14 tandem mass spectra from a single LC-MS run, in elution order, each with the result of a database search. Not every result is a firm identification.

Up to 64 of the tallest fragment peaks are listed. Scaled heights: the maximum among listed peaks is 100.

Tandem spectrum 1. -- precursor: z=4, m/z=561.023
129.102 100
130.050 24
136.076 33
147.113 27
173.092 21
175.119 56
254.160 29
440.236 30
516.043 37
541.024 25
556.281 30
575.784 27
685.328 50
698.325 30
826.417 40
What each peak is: y1 at 175.12, b6 at 685.33, y6 at 826.42, b5 at 556.28, y5 at 698.33, y3 at 440.24, b2 at 254.16, y9-NH3²⁺ at 575.78
Candidate sequences: {"RPQSSEM[+15.9949]LEQNVKEEHQR": "90%"}
Source protein: NADH dehydrogenase (Ubiquinone) flavoprotein 3 (Ndufv3, Q91WP8)
Residues: 251-268
Neutral mass: 2240.063 Da
Cleavage: one end was not made by the enzyme

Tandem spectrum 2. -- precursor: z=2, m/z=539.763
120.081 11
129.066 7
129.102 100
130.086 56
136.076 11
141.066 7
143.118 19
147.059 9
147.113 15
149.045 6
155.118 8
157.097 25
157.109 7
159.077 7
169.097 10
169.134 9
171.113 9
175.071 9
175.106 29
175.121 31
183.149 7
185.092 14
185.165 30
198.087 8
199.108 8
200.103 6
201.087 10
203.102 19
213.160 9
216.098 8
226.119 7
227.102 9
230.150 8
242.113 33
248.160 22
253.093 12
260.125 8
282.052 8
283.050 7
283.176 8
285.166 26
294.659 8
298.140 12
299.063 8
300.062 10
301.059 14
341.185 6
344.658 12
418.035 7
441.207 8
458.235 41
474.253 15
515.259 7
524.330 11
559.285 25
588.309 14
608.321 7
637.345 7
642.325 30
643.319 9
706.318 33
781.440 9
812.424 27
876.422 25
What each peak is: y4 at 458.24, b3-H2O at 242.11, y6 at 706.32, y1 at 175.12, a2 at 175.11, y8-CH4SO at 812.42, y8 at 876.42, y5 at 559.29, b2 at 203.10, b2-H2O at 185.09, y6-H2O²⁺ at 344.66, b3 at 260.13, y4-NH3 at 441.21, y1-H2O at 157.11
Candidate sequences: {"TTGIM[+15.9949]TPGER": "99%"}
Source protein: Mitochondrial carnitine/acylcarnitine carrier protein (Slc25a20, Q9Z2Z6)
Residues: 124-133
Neutral mass: 1077.511 Da
Cleavage: one end was not made by the enzyme

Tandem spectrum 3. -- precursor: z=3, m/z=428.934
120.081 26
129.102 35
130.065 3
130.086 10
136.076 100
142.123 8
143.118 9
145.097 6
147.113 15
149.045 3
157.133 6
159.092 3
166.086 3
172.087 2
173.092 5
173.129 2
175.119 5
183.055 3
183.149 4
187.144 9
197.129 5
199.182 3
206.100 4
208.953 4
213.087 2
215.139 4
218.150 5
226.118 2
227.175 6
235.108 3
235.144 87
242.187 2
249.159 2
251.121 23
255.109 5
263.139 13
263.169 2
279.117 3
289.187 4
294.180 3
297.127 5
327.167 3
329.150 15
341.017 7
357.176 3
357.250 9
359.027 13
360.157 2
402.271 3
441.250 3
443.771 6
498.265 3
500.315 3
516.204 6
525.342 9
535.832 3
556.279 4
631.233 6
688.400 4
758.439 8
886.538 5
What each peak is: y1-H2O at 129.10, y1 at 147.11, y1-NH3 at 130.09, a2 at 187.14, y7 at 758.44, y3²⁺ at 145.10, y8²⁺ at 443.77, y8 at 886.54, y2 at 218.15, b2-H2O at 197.13, b2 at 215.14, y3 at 289.19, y9²⁺ at 500.32, y4 at 402.27, y10²⁺ at 535.83
Candidate sequences: {"ITALKDQLLAAK": "99%"}
Source protein: Spectrin alpha chain, non-erythrocytic 1 (Sptan1, P16546)
Residues: 2036-2047
Neutral mass: 1283.780 Da
Cleavage: one end was not made by the enzyme

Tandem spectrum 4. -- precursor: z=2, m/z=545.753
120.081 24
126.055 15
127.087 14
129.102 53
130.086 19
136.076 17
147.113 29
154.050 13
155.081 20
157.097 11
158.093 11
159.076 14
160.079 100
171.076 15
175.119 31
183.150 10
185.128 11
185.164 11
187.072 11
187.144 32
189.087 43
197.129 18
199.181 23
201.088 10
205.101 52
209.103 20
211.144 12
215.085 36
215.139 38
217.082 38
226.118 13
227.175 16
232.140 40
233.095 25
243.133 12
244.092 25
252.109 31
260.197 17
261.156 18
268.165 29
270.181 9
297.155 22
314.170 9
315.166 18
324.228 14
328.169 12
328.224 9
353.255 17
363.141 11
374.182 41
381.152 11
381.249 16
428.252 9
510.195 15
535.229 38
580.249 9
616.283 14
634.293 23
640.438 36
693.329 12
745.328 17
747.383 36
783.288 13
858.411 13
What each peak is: a2 at 205.10, y3 at 374.18, b2-H2O at 215.09, b2 at 233.10, imm(F) at 120.08, y6 at 745.33, y5 at 616.28, y7 at 858.41, b3-H2O at 328.17
Candidate sequences: {"MTLENQHAF": "75%", "something else": "25%"}
Neutral mass: 1089.491 Da

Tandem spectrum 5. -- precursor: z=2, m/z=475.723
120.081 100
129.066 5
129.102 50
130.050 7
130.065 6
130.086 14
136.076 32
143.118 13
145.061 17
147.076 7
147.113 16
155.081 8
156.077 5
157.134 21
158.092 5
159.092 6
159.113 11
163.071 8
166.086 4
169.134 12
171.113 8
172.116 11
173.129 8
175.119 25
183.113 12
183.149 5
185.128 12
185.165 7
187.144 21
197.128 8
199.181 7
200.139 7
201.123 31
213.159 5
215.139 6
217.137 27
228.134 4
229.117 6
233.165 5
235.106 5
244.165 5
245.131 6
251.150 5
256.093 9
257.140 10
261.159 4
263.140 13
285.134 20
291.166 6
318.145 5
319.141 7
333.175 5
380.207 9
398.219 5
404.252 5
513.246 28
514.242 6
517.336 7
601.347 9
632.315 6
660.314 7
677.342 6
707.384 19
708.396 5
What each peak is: imm(F) at 120.08, b4 at 513.25, b2 at 285.13, y2-H2O at 145.06, a2 at 257.14, b3-H2O at 380.21, y2 at 163.07, b5 at 660.31, a5 at 632.32, b3 at 398.22
Candidate sequences: {"HFLDFQGS": "98%"}
Source protein: Prostaglandin reductase-3 (Ptgr3, Q8BGC4)
Residues: 20-27
Neutral mass: 949.431 Da
Cleavage: one end was not made by the enzyme

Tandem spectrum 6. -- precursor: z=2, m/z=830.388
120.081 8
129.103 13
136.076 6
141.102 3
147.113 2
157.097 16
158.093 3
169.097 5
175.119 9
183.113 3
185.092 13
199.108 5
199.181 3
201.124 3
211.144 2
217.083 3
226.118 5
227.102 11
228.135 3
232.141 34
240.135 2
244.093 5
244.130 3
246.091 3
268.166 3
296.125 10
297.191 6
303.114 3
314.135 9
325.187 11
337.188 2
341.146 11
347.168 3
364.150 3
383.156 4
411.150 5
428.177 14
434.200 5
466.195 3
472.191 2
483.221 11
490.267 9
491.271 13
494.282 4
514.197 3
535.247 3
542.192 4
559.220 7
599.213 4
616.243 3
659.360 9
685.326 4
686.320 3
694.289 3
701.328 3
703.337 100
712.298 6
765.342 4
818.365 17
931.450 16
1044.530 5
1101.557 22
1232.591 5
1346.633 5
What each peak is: y7 at 703.34, y2 at 232.14, y11 at 1101.56, y8 at 818.37, y9 at 931.45, a2 at 157.10, b4 at 428.18, b2 at 185.09, int PEN at 341.15, int PE at 227.10, b3-H2O at 296.13, y1 at 175.12, b3 at 314.14, b5 at 559.22, b7-NH3 at 712.30, int PA at 169.10, y10 at 1044.53, y12 at 1232.59, b4-NH3 at 411.15, int EN at 244.09, y4 at 434.20, y13 at 1346.63, int PE-CO at 199.11, b6-NH3 at 599.21, b5-NH3 at 542.19, y7-H2O at 685.33, y5 at 535.25, int PA-CO at 141.10, int NMG at 303.11, y1-NH3 at 158.09, int NM at 246.09, y3 at 347.17, b6 at 616.24
Candidate sequences: {"SPENMGLLDPATSDGR": "99%"}
Source protein: Glycerol-3-phosphate dehydrogenase, mitochondrial (Gpd2, Q64521)
Residues: 324-339
Neutral mass: 1658.761 Da
Cleavage: one end was not made by the enzyme

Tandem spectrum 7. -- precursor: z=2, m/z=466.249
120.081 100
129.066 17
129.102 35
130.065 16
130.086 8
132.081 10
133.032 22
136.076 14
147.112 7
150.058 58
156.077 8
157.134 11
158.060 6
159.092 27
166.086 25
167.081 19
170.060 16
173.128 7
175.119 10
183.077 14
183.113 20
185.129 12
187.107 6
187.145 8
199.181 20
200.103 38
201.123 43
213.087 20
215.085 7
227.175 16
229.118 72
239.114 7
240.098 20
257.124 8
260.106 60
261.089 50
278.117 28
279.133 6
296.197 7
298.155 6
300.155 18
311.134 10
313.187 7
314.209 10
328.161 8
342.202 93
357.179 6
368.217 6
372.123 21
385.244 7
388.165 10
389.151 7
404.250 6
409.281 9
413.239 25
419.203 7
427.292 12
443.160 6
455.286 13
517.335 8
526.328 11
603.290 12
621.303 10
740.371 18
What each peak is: b3 at 342.20, b2 at 229.12, y2-H2O at 260.11, y1 at 150.06, y2-NH3 at 261.09, a2 at 201.12, y2 at 278.12, int DLIA at 413.24, b4 at 455.29, a4 at 427.29, b5 at 526.33, y3-H2O at 388.17, a3 at 314.21, int AQQ at 328.16, y3-NH3 at 389.15, int IAQ at 313.19
Candidate sequences: {"LDLIAQQM": "99%"}
Source protein: V-type proton ATPase subunit E 1 (Atp6v1e1, P50518)
Residues: 200-207
Neutral mass: 930.483 Da
Cleavage: one end was not made by the enzyme

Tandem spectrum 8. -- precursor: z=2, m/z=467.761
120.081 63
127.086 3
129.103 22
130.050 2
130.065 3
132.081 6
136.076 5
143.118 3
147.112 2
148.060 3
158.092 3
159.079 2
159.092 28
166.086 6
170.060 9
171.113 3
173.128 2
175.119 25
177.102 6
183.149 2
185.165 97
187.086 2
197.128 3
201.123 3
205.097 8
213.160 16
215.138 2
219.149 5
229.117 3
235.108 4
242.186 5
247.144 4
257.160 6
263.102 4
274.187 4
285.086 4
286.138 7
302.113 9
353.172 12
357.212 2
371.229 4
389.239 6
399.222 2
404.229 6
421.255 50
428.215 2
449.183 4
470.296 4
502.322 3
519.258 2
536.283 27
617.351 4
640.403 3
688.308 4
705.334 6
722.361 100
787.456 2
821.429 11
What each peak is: y5 at 722.36, a2 at 185.17, imm(F) at 120.08, y3 at 421.26, imm(W) at 159.09, y4 at 536.28, y1 at 175.12, b2 at 213.16, y5-NH3²⁺ at 353.17, y6 at 821.43, int WD at 302.11, y3-NH3 at 404.23, y2-NH3 at 257.16, y5-NH3 at 705.33, int FV-CO at 219.15, int WDF at 449.18, int FV at 247.14, int DF at 263.10, y2 at 274.19, int DF-CO at 235.11, y1-NH3 at 158.09, y4-NH3 at 519.26
Candidate sequences: {"LVWDFVR": "99%"}
Source protein: Aminopeptidase N (Anpep, P97449)
Residues: 874-880
Neutral mass: 933.507 Da
Cleavage: one end was not made by the enzyme

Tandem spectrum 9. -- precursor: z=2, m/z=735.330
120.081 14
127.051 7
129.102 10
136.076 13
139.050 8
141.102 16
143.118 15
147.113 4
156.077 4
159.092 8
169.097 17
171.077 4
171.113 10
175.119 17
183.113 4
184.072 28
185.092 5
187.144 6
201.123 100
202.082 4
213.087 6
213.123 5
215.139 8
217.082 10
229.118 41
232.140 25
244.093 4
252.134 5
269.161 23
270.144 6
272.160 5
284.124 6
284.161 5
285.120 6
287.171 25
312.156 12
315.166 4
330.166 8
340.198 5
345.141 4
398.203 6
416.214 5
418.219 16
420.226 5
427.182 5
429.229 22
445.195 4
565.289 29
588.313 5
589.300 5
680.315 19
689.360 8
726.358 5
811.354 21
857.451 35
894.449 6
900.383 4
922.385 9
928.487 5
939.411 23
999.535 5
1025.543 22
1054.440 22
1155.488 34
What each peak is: y9 at 1155.49, y4 at 565.29, b3-H2O at 184.07, y2 at 232.14, a4 at 287.17, y7 at 939.41, y8 at 1054.44, y6 at 811.35, y5 at 680.32, y1 at 175.12, y3 at 418.22, imm(F) at 120.08, int LTD-H2O at 312.16, y7-NH3 at 922.39, imm(W) at 159.09, int LTD at 330.17, b2-H2O at 127.05, b5-H2O at 398.20, int GLT at 272.16, b5 at 416.21, b4 at 315.17, b3 at 202.08, int TDQ at 345.14
Candidate sequences: {"GSGLTDQMDFWGR": "99%"}
Neutral mass: 1468.645 Da
Cleavage: one end was not made by the enzyme

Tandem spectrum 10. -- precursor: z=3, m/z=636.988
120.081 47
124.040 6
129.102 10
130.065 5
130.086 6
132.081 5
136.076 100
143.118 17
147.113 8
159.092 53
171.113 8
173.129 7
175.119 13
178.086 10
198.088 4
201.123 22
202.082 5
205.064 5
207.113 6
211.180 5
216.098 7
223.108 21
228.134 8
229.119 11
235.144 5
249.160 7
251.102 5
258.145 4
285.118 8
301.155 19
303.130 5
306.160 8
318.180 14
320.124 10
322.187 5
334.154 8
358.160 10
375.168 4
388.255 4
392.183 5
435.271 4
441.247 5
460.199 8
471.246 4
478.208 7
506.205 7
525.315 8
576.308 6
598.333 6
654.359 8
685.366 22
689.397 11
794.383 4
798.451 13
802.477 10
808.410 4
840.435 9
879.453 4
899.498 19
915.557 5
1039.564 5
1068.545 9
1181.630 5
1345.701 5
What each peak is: imm(Y) at 136.08, imm(W) at 159.09, a2 at 223.11, y1-H2O at 129.10, y6 at 840.44, y8 at 1068.55, int SNT-H2O at 285.12, y4 at 525.32, y1 at 147.11, y5 at 654.36, y1-NH3 at 130.09, int YLD at 392.18, b2 at 251.10, y9 at 1181.63, int SNT at 303.13, y2-NH3 at 258.15, y3 at 388.26
Candidate sequences: {"YSNTVYLDLWEHLQK": "98%"}
Source protein: Aminopeptidase N (Anpep, P97449)
Residues: 508-522
Neutral mass: 1907.942 Da
Cleavage: one end was not made by the enzyme

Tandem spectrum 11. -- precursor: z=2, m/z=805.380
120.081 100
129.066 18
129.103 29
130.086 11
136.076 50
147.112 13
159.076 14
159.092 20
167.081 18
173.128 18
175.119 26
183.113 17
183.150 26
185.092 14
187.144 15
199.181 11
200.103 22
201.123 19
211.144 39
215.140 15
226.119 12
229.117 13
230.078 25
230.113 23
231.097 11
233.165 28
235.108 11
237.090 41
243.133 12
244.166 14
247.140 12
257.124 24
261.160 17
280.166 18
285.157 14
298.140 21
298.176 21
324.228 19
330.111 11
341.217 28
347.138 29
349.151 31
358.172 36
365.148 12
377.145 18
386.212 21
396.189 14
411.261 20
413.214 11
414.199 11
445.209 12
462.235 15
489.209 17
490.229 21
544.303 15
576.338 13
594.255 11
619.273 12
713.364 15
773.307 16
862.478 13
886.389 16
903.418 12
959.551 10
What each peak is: imm(F) at 120.08, y2 at 237.09, int TGAQ at 358.17, a4 at 349.15, y3-H2O at 347.14, int NII at 341.22, b3 at 230.08, int GAQ at 257.12, int TGA at 230.11, b5 at 490.23, b4 at 377.15, b9-NH3 at 886.39, b8-NH3 at 773.31, a5 at 462.24, int GNI at 285.16, y3 at 365.15, b9 at 903.42, b6 at 619.27, y6 at 594.26, int LEGN at 414.20
Candidate sequences: {"GGDFLEGNIITGAQMS": "99%"}
Neutral mass: 1608.745 Da
Cleavage: one end was not made by the enzyme

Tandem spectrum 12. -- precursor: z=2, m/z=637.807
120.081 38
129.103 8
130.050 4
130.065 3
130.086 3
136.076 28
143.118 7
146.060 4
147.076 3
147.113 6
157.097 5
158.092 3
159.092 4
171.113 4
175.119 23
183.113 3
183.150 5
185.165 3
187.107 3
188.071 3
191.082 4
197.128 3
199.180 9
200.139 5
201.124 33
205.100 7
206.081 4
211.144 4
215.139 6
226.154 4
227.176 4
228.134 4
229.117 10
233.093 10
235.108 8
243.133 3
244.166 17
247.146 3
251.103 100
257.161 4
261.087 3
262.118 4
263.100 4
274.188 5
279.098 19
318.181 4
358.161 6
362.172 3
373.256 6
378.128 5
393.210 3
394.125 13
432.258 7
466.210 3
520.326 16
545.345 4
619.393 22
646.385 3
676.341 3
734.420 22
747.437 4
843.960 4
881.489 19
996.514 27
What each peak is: a2 at 251.10, imm(F) at 120.08, imm(Y) at 136.08, y8 at 996.51, y1 at 175.12, y6 at 734.42, y5 at 619.39, y7 at 881.49, b2 at 279.10, y4 at 520.33, b3 at 394.13, y3 at 373.26, y2 at 274.19, int DFD at 378.13, y2-NH3 at 257.16, int FDV at 362.17, int VF at 247.15, y1-NH3 at 158.09, b2-H2O at 261.09
Candidate sequences: {"DYDFDVFVVR": "99%"}
Source protein: NADH dehydrogenase [ubiquinone] flavoprotein 1, mitochondrial (Ndufv1, Q91YT0)
Residues: 190-199
Neutral mass: 1273.599 Da
Cleavage: one end was not made by the enzyme

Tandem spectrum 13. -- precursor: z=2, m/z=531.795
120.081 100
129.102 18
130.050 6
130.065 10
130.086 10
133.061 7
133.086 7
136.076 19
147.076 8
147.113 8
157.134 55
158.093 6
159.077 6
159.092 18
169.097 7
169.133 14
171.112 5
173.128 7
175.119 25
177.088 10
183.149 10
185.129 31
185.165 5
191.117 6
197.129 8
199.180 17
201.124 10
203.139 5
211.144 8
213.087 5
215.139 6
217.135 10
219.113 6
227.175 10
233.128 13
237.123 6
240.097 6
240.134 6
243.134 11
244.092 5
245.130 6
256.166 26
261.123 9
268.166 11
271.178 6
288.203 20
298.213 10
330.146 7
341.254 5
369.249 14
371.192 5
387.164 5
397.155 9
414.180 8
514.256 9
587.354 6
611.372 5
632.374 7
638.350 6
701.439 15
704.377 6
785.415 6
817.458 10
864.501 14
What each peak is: imm(F) at 120.08, a2 at 157.13, b2 at 185.13, b3 at 256.17, b4 at 369.25, int IAL at 298.21, y2 at 177.09, y2-H2O at 159.08, int LEQ at 371.19, b6 at 611.37, a4 at 341.25
Candidate sequences: {"AIALLEQFAS": "98%"}
Source protein: Carboxylesterase 1F (Ces1f, Q91WU0)
Residues: 376-385
Neutral mass: 1061.575 Da
Cleavage: one end was not made by the enzyme

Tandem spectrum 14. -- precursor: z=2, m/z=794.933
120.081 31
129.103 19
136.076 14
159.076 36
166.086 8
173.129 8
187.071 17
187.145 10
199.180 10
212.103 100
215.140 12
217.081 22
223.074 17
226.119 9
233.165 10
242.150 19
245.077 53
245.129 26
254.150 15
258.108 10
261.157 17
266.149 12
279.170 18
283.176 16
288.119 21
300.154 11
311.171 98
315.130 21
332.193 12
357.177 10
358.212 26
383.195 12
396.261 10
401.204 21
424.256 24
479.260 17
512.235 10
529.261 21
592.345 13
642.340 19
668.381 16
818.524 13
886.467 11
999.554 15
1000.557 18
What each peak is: b2 at 245.08, imm(F) at 120.08, a2 at 217.08, y1-H2O at 129.10, y4 at 479.26, y2 at 261.16, y7 at 818.52, y5 at 592.35, y3 at 332.19
Candidate sequences: {"DELQDAVLLLFANK": "90%"}
Source protein: ADP-ribosylation factor 4 (Arf4, P61750)
Residues: 114-127
Neutral mass: 1587.851 Da
Cleavage: one end was not made by the enzyme

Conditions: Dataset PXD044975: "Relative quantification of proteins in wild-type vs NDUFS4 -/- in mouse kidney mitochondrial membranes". The sample material stems from Mus musculus. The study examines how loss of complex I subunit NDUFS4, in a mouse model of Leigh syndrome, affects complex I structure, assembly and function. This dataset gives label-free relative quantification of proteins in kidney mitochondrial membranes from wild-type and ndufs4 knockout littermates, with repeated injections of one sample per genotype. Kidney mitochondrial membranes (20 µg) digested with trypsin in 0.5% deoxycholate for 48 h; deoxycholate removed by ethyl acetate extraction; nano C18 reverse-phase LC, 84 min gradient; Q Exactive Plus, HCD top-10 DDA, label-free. Sample details: material: kidney mitochondrial membranes; genotype: wild type; health: healthy; time: age 4-5 weeks. Digestion of the proteins employed trypsin. The method of fragmentation was HCD.